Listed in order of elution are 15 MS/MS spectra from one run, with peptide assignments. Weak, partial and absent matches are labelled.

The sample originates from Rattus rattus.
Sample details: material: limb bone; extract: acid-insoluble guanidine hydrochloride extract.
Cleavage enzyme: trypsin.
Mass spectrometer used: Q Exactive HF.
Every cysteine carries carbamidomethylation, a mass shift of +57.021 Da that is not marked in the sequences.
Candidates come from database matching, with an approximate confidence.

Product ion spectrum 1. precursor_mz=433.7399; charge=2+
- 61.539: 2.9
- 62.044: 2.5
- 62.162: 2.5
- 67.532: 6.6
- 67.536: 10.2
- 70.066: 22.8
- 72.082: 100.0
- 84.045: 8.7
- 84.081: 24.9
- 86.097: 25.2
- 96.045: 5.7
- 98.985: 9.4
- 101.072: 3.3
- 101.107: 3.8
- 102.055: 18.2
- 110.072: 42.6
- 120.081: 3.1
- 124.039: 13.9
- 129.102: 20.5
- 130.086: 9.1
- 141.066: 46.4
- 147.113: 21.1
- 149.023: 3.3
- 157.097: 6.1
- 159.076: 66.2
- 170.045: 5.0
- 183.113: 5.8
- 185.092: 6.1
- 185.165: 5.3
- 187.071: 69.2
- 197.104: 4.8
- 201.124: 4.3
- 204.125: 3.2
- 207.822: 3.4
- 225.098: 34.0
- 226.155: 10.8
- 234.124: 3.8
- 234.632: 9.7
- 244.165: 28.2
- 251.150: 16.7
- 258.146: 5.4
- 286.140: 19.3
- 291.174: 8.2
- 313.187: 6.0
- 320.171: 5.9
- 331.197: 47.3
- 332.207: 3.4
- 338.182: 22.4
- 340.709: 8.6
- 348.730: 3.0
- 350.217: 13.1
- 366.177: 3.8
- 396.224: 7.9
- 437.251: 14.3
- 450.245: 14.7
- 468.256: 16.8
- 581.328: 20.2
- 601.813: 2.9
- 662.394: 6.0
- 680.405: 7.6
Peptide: GEVLHSPK (prob. 99%)
Elemental formula: C38H63N11O12 | Monoisotopic mass: 865.4658 Da | Explained intensity: 81% | Cleavage: one end was not made by the enzyme
What each peak is: 147.113 = y1 | 244.165 = y2 | 331.197 = y3 | 468.256 = y4 | 234.632 = y4^2 | 291.174 = y5^2 | 680.405 = y6 | 340.709 = y6^2 | 187.071 = b2 | 286.140 = b3 | 129.102 = y1-H2O | 130.086 = y1-NH3 | 226.155 = y2-H2O | 313.187 = y3-H2O | 450.245 = y4-H2O | 662.394 = y6-H2O | 396.224 = y7-H2O^2 | 159.076 = a2 | 258.146 = a3 | 157.097 = int SP-CO | 185.092 = int SP | 197.104 = int HS-CO | 225.098 = int HS | 251.150 = int LH | 320.171 = int LHS-H2O | 338.182 = int LHS | 350.217 = int VLH | 437.251 = int VLHS | 70.066 = P immonium | 72.082 = V immonium | 84.045 = E-H2O immonium | 84.081 = K-NH3 immonium | 86.097 = L/I immonium | 101.107 = K immonium | 102.055 = E immonium | 110.072 = H immonium

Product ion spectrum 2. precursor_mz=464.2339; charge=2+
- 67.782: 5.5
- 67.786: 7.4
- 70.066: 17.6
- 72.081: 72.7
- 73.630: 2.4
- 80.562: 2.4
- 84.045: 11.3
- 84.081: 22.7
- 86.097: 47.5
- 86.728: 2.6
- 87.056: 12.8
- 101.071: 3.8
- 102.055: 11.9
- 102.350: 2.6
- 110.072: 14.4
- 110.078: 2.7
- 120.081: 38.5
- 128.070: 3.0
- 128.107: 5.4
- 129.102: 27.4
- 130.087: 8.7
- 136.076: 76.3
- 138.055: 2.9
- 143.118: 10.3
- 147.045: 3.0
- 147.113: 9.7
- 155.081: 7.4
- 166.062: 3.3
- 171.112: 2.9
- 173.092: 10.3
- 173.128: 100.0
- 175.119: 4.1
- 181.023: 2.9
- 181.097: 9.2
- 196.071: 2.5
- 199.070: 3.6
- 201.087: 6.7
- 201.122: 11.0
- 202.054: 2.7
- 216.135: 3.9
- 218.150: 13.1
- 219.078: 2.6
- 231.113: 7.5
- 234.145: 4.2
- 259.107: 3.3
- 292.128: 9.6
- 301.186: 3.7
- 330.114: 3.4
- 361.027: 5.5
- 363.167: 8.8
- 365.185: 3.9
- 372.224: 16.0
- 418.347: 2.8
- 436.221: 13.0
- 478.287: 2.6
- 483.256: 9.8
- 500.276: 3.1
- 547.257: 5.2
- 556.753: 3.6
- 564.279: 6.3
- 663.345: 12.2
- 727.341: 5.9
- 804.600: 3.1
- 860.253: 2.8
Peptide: SLYQAM(ox)AK (prob. 95%)
Elemental formula: C40H66N10O13S | Monoisotopic mass: 926.4532 Da | Explained intensity: 56% | Cleavage: one end was not made by the enzyme
What each peak is: 147.113 = y1 | 218.150 = y2 | 365.185 = y3 | 436.221 = y4 | 564.279 = y5 | 727.341 = y6 | 201.122 = b2 | 129.102 = y1-H2O | 130.087 = y1-NH3 | 301.186 = y3-CH4SO | 372.224 = y4-CH4SO | 547.257 = y5-NH3 | 663.345 = y6-CH4SO | 173.128 = a2 | 219.078 = int AM(ox) | 292.128 = int YQ | 363.167 = int YQA | 84.045 = Q-NH3 immonium | 84.081 = K-NH3 immonium | 86.097 = L/I immonium | 101.071 = Q immonium | 136.076 = Y immonium

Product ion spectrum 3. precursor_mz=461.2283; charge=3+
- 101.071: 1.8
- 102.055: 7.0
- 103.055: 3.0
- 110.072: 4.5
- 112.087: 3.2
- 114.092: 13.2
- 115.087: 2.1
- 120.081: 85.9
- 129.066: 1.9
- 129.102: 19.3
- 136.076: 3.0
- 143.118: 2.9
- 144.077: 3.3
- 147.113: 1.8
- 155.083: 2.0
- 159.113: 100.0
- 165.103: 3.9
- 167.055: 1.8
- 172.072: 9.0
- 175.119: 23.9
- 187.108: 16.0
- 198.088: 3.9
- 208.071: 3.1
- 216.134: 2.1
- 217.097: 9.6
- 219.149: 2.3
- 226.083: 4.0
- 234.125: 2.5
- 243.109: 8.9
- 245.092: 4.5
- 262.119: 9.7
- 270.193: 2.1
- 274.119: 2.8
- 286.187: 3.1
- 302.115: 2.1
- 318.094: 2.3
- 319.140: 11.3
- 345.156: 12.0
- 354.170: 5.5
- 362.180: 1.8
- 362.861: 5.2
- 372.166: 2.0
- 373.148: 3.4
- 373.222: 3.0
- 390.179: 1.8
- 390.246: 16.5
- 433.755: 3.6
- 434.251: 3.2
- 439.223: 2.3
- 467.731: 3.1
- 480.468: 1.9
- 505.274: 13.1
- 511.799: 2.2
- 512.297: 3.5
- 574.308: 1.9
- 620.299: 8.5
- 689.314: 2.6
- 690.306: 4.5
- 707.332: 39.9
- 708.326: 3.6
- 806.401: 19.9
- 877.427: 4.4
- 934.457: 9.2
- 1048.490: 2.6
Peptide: SVFNGAVSDDSKR (prob. 99%)
Elemental formula: C57H92N18O22 | Monoisotopic mass: 1380.6634 Da | Explained intensity: 73% | Cleavage: one end was not made by the enzyme
What each peak is: 175.119 = y1 | 390.246 = y3 | 505.274 = y4 | 620.299 = y5 | 707.332 = y6 | 354.170 = y6^2 | 806.401 = y7 | 439.223 = y8^2 | 934.457 = y9 | 467.731 = y9^2 | 187.108 = b2 | 286.187 = y2-NH3 | 373.222 = y3-NH3 | 689.314 = y6-H2O | 690.306 = y6-NH3 | 159.113 = a2 | 101.071 = int GA-CO | 129.066 = int GA | 144.077 = int NG-CO | 172.072 = int NG | 216.134 = int SK | 234.125 = int FN-CO | 243.109 = int NGA | 262.119 = int FN | 318.094 = int SDD | 319.140 = int FNG | 390.179 = int FNGA | 112.087 = R-NH3 immonium | 120.081 = F immonium

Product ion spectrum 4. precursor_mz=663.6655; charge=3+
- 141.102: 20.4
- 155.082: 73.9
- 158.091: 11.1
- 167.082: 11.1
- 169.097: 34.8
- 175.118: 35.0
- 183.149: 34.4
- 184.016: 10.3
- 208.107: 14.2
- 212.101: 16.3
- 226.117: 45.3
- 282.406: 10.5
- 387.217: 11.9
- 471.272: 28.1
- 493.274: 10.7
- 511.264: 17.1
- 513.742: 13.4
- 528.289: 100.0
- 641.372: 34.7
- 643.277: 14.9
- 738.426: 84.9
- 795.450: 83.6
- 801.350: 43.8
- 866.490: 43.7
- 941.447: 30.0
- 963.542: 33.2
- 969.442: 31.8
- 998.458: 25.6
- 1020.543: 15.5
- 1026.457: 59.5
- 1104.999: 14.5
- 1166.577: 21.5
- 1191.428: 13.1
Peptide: none found

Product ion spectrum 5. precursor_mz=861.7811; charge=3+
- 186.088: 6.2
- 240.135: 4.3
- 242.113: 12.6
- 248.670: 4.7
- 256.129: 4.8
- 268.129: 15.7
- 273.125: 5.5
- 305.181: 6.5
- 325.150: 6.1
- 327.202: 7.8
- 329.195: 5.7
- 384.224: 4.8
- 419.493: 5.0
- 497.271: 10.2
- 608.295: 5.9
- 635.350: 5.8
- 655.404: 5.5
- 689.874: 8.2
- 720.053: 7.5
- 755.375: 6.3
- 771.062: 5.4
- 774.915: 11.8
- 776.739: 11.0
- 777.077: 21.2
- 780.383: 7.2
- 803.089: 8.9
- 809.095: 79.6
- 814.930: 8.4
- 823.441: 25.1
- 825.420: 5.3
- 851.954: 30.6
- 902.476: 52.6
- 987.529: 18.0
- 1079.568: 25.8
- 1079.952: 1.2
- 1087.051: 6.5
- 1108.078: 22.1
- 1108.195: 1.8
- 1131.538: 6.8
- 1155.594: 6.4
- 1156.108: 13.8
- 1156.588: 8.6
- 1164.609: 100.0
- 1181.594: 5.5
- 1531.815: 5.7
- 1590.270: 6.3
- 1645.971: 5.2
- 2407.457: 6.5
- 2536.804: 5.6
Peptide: TGPP(ox)GPSGITGPP(ox)GPP(ox)GAAGKEGIRGPR (prob. 35%)
What each peak is: 329.195 = y3 | 655.404 = y6 | 689.874 = y14^2 | 774.915 = y16^2 | 823.441 = y17^2 | 851.954 = y18^2 | 902.476 = y19^2 | 987.529 = y21^2 | 1079.568 = y23^2 | 1108.078 = y24^2 | 1164.609 = y25^2 | 776.739 = y25^3 | 809.095 = y26^3 | 256.129 = b3 | 780.383 = b9 | 1156.588 = b26^2 | 1531.815 = y16-NH3 | 814.930 = y17-NH3^2 | 1155.594 = y25-H2O^2 | 1156.108 = y25-NH3^2 | 242.113 = int GPS | 268.129 = int GPP(ox) | 325.150 = int GPP(ox)G | 777.077 = y25^3 M+1

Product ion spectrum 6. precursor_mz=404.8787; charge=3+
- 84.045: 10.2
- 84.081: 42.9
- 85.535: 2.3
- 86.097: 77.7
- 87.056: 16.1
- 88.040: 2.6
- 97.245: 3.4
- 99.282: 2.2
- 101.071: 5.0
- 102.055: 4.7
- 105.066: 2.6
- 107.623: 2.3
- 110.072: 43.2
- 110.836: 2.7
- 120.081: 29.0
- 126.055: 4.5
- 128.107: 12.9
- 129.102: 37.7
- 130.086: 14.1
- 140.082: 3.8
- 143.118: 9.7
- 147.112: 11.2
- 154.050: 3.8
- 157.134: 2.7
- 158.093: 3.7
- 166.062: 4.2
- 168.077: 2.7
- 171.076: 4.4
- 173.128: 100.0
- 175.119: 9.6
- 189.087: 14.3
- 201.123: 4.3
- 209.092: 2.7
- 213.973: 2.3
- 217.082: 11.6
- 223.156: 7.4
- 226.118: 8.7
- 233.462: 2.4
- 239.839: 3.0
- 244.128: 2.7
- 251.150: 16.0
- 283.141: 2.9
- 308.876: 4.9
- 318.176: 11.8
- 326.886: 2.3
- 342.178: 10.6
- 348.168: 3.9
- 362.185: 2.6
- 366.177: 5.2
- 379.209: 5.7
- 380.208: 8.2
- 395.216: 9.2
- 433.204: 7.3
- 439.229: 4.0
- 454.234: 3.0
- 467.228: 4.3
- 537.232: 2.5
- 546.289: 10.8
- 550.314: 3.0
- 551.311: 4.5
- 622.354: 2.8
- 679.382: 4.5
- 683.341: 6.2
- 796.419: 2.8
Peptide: SISELHLDGNK (prob. 99%)
Elemental formula: C51H85N15O19 | Monoisotopic mass: 1211.6146 Da | Explained intensity: 72% | Cleavage: one end was not made by the enzyme
What each peak is: 147.112 = y1 | 318.176 = y3 | 433.204 = y4 | 546.289 = y5 | 683.341 = y6 | 342.178 = y6^2 | 796.419 = y7 | 201.123 = b2 | 129.102 = y1-H2O | 130.086 = y1-NH3 | 244.128 = y2-NH3 | 454.234 = y8-H2O^2 | 439.229 = b8-H2O^2 | 173.128 = a2 | 189.087 = int SE-CO | 217.082 = int SE | 223.156 = int LH-CO | 251.150 = int LH | 366.177 = int HLD | 467.228 = int SELH | 84.045 = E-H2O immonium | 84.081 = K-NH3 immonium | 86.097 = L/I immonium | 87.056 = N immonium | 88.040 = D immonium | 102.055 = E immonium | 110.072 = H immonium

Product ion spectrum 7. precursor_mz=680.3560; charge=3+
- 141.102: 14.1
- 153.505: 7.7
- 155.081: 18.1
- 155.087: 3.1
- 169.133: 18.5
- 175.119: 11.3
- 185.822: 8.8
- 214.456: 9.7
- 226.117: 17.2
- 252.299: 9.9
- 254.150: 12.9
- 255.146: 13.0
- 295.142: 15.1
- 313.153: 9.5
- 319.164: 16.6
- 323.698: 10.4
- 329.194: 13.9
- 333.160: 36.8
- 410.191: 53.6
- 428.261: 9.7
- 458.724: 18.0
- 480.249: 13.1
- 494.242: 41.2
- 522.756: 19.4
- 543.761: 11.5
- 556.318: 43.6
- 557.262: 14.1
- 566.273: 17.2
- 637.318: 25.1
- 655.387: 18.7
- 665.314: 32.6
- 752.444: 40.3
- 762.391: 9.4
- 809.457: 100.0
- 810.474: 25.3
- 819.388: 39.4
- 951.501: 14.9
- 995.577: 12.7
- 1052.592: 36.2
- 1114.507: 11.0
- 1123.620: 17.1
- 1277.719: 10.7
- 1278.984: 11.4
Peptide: HGNR(me)GEPGPAGSVGPVGAVGPR (prob. 45%); or HGNRGE(me)PGPAGSVGPVGAVGPR (prob. 40%)
Localization is not certain.
What each peak is (best match): 175.119 = y1 | 329.194 = y3 | 428.261 = y4 | 556.318 = y6 | 655.387 = y7 | 752.444 = y8 | 809.457 = y9 | 995.577 = y11 | 1052.592 = y12 | 1123.620 = y13 | 1277.719 = y15 | 951.501 = y21^2 | 665.314 = b6 | 333.160 = b6^2 | 819.388 = b8 | 410.191 = b8^2 | 458.724 = b9^2 | 494.242 = b10^2 | 522.756 = b11^2 | 566.273 = b12^2 | 255.146 = y2-NH3 | 1114.507 = b12-NH3 | 557.262 = b12-H2O^2 | 637.318 = a6 | 155.081 = int PG | 254.150 = int VGP | 313.153 = int PAGS

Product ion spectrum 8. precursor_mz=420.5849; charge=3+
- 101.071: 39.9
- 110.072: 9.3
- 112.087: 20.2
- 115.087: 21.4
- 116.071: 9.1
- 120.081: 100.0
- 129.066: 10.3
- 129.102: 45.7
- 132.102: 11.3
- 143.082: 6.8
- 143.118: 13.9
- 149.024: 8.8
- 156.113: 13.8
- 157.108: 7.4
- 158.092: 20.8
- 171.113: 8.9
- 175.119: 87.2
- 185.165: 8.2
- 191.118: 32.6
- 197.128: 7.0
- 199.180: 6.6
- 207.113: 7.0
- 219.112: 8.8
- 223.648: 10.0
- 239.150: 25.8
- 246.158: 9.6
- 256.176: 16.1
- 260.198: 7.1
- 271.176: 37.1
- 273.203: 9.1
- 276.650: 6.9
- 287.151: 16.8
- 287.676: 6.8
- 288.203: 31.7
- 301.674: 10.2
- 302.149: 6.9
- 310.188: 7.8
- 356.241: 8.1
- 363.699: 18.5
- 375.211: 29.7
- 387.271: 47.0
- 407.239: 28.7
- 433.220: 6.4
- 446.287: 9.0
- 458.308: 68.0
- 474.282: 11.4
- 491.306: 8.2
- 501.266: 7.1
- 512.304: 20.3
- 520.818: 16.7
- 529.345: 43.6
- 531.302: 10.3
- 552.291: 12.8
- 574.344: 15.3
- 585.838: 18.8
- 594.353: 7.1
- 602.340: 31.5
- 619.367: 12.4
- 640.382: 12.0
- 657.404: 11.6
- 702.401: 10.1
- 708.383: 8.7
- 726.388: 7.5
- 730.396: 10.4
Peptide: AFRVQQAAVLR isolated at M+1 (prob. 99%)
Elemental formula: C56H95N19O14 | Monoisotopic mass: 1257.7306 Da | Explained intensity: 70%
What each peak is: 175.119 = y1 | 288.203 = y2 | 387.271 = y3 | 458.308 = y4 | 529.345 = y5 | 657.404 = y6 | 520.818 = y9^2 | 594.353 = y10^2 | 219.112 = b2 | 375.211 = b3 | 474.282 = b4 | 602.340 = b5 | 301.674 = b5^2 | 730.396 = b6 | 157.108 = y1-H2O | 158.092 = y1-NH3 | 271.176 = y2-NH3 | 640.382 = y6-NH3 | 512.304 = y9-NH3^2 | 585.838 = y10-NH3^2 | 191.118 = a2 | 446.287 = a4 | 574.344 = a5 | 702.401 = a6 | 115.087 = int AA-CO | 143.082 = int AA | 143.118 = int AV-CO | 171.113 = int AV | 256.176 = int RV | 531.302 = int FRVQ | 101.071 = Q immonium | 112.087 = R-NH3 immonium | 120.081 = F immonium

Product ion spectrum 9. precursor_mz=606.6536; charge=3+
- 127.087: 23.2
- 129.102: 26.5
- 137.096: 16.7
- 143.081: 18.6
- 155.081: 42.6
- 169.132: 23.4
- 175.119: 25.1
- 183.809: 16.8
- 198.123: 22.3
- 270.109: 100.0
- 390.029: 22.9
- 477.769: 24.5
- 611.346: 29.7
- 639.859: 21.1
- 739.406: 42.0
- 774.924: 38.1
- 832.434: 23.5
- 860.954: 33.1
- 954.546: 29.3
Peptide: PGDAGAAGPVAPLCPGRVR (prob. 90%)
Elemental formula: C77H128N26O23S | Monoisotopic mass: 1816.9366 Da | Explained intensity: 73% | Cleavage: one end was not made by the enzyme
What each peak is: 175.119 = y1 | 477.769 = y8^2 | 611.346 = y11^2 | 639.859 = y12^2 | 739.406 = y15^2 | 774.924 = y16^2 | 832.434 = y17^2 | 860.954 = y18^2 | 155.081 = b2 | 270.109 = b3 | 127.087 = a2 | 143.081 = int AA

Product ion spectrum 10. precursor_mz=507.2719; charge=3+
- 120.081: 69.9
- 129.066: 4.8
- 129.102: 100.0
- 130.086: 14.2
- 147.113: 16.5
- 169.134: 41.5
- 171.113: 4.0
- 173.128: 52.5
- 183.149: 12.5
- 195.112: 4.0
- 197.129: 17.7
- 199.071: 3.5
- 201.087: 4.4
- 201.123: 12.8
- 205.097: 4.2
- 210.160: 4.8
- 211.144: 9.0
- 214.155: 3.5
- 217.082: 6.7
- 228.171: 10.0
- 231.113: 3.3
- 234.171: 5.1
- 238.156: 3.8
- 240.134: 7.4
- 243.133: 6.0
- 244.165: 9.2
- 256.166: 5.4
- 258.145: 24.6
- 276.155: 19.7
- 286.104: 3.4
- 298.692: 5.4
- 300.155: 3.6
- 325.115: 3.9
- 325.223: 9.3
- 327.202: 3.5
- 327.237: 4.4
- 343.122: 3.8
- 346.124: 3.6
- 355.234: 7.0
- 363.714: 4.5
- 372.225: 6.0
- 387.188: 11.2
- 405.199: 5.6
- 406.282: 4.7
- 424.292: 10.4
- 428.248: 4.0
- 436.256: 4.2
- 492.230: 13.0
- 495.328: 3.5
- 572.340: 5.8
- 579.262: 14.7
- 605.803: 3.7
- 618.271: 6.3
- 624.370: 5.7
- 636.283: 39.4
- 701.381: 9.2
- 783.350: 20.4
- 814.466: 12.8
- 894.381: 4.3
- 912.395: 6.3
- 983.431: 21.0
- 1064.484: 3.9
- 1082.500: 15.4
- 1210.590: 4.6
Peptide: LPVKVAEFGSSEEK (prob. 99%)
Elemental formula: C68H110N16O23 | Monoisotopic mass: 1518.7930 Da | Explained intensity: 74% | Cleavage: one end was not made by the enzyme
What each peak is: 147.113 = y1 | 276.155 = y2 | 405.199 = y3 | 492.230 = y4 | 579.262 = y5 | 636.283 = y6 | 783.350 = y7 | 912.395 = y8 | 983.431 = y9 | 1082.500 = y10 | 1210.590 = y11 | 605.803 = y11^2 | 211.144 = b2 | 129.102 = y1-H2O | 130.086 = y1-NH3 | 258.145 = y2-H2O | 387.188 = y3-H2O | 618.271 = y6-H2O | 894.381 = y8-H2O | 1064.484 = y10-H2O | 183.149 = a2 | 169.134 = int PV-CO | 171.113 = int VA | 197.129 = int PV | 199.071 = int SE-H2O | 201.087 = int AE | 205.097 = int FG | 217.082 = int SE | 228.171 = int VK | 300.155 = int VAE | 325.223 = int PVK | 327.237 = int VKV | 346.124 = int SEE | 424.292 = int PVKV | 428.248 = int KVAE | 495.328 = int PVKVA | 624.370 = int PVKVAE | 120.081 = F immonium

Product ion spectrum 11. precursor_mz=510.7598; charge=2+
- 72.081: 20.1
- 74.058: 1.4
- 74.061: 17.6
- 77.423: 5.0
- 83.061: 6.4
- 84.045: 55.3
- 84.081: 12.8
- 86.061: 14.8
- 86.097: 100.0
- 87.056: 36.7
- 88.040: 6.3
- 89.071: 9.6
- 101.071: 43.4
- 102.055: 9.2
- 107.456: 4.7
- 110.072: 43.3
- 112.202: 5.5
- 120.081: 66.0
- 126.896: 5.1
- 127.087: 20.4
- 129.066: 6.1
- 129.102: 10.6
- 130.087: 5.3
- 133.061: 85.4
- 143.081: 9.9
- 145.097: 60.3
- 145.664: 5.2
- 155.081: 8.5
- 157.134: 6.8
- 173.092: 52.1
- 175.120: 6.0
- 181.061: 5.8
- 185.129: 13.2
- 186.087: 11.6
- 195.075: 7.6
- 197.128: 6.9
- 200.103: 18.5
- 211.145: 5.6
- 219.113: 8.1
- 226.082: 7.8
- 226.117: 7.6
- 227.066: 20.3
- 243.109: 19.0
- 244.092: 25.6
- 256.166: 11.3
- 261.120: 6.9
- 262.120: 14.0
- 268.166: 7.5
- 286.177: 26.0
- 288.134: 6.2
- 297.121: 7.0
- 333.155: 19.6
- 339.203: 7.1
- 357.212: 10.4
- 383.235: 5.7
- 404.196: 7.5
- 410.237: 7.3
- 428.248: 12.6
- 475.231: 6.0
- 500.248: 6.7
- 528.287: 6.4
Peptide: TALAAFNAQN (prob. 99%)
Elemental formula: C44H69N13O15 | Monoisotopic mass: 1019.5036 Da | Explained intensity: 72% | Cleavage: one end was not made by the enzyme
What each peak is: 133.061 = y1 | 261.120 = y2 | 173.092 = b2 | 286.177 = b3 | 357.212 = b4 | 428.248 = b5 | 243.109 = y2-H2O | 244.092 = y2-NH3 | 155.081 = b2-H2O | 268.166 = b3-H2O | 339.203 = b4-H2O | 410.237 = b5-H2O | 74.061 = a1 | 145.097 = a2 | 143.081 = int AA | 157.134 = int AL-CO | 185.129 = int AL | 186.087 = int NA | 200.103 = int AQ | 219.113 = int AF | 256.166 = int ALA | 262.120 = int FN | 333.155 = int AFN | 404.196 = int AAFN | 84.045 = Q-NH3 immonium | 86.097 = L/I immonium | 87.056 = N immonium | 101.071 = Q immonium | 120.081 = F immonium

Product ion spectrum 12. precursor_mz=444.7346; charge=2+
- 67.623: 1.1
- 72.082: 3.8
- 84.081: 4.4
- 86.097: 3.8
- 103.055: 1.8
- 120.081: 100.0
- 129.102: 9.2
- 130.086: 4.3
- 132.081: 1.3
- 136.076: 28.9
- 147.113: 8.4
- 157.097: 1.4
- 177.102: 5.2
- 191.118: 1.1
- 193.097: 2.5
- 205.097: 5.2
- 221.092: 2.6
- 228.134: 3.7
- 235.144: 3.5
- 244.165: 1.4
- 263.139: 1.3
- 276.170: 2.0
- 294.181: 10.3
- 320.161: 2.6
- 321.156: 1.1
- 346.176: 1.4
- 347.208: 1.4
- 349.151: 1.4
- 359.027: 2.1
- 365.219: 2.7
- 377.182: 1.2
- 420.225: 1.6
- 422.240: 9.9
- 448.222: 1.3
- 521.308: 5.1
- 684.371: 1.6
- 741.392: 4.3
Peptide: YGVFQFK (prob. 95%)
Elemental formula: C45H61N9O10 | Monoisotopic mass: 887.4541 Da | Explained intensity: 78% | Cleavage: one end was not made by the enzyme
What each peak is: 147.113 = y1 | 294.181 = y2 | 422.240 = y3 | 221.092 = b2 | 320.161 = b3 | 129.102 = y1-H2O | 130.086 = y1-NH3 | 276.170 = y2-H2O | 193.097 = a2 | 157.097 = int GV | 72.082 = V immonium | 84.081 = K-NH3 immonium | 120.081 = F immonium | 136.076 = Y immonium

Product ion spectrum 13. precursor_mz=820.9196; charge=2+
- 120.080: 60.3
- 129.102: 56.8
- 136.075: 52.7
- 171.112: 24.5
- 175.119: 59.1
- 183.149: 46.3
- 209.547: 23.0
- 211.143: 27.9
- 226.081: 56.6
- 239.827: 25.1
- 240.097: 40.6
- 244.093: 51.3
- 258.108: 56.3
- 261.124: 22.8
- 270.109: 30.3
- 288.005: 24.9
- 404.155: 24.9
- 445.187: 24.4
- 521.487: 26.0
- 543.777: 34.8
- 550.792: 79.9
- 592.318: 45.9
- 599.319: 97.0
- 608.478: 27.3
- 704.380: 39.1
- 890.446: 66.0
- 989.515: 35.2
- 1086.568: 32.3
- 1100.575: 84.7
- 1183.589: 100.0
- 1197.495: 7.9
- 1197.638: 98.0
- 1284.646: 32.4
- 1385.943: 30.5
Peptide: ENLSPPLGECLLE(me)R (prob. 85%)
Elemental formula: C70H117N19O24S | Monoisotopic mass: 1639.8240 Da | Explained intensity: 47%
What each peak is: 175.119 = y1 | 704.380 = y5 | 890.446 = y7 | 1100.575 = y9 | 550.792 = y9^2 | 1197.638 = y10 | 599.319 = y10^2 | 244.093 = b2 | 226.081 = b2-H2O | 171.112 = int LG | 183.149 = int PL-CO | 211.143 = int PL

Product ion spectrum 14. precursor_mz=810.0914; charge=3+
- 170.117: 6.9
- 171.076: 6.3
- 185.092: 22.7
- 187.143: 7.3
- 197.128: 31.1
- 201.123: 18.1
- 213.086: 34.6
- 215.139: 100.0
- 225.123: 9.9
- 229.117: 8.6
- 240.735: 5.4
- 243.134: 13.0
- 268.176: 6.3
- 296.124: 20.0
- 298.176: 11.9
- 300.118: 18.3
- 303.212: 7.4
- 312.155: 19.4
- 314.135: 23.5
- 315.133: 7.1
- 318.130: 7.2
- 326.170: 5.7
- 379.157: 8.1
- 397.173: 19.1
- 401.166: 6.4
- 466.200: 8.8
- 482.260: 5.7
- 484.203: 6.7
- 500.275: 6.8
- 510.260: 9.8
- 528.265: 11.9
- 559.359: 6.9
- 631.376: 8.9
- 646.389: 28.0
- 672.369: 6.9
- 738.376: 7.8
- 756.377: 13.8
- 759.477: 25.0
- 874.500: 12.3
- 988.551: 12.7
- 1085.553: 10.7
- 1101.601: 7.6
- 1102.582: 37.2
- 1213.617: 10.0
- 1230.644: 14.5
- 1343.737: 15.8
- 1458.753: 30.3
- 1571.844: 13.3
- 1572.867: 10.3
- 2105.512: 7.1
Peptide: EISPDTTLLDLQNNDISE(me)LRK (prob. 75%); or EISPDTTLLDLQNNDISELR(me)K (prob. 15%)
Localization is not certain.
What each peak is (best match): 303.212 = y2 | 559.359 = y4 | 646.389 = y5 | 759.477 = y6 | 874.500 = y7 | 988.551 = y8 | 1102.582 = y9 | 1230.644 = y10 | 1343.737 = y11 | 672.369 = y11^2 | 1458.753 = y12 | 1571.844 = y13 | 243.134 = b2 | 1085.553 = b10 | 1213.617 = y10-NH3 | 225.123 = b2-H2O | 312.155 = b3-H2O | 215.139 = a2 | 185.092 = int SP | 201.123 = int IS | 213.086 = int PD | 229.117 = int LD | 296.124 = int PDT-H2O | 298.176 = int ISP | 300.118 = int SPD | 314.135 = int PDT | 318.130 = int DTT | 401.166 = int SPDT | 528.265 = int PDTTL

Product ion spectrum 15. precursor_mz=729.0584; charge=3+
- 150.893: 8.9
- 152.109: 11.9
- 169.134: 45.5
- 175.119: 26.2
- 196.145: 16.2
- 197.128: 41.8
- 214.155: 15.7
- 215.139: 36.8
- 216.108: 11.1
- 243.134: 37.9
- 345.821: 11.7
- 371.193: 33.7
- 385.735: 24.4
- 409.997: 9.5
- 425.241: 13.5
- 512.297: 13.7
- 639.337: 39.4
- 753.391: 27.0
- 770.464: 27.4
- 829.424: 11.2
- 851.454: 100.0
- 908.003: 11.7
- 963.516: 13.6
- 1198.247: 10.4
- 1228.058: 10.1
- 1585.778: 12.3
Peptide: LEQLPVLDASFSDLGAPTRR (prob. 90%)
Elemental formula: C96H157N27O31 | Monoisotopic mass: 2184.1539 Da | Explained intensity: 79% | Cleavage: one end was not made by the enzyme
What each peak is: 175.119 = y1 | 770.464 = y7 | 385.735 = y7^2 | 639.337 = y12^2 | 753.391 = y14^2 | 851.454 = y16^2 | 908.003 = y17^2 | 243.134 = b2 | 371.193 = b3 | 512.297 = y4-NH3 | 963.516 = y18-NH3^2 | 215.139 = a2 | 169.134 = int PV-CO | 197.128 = int PV | 425.241 = int PVLD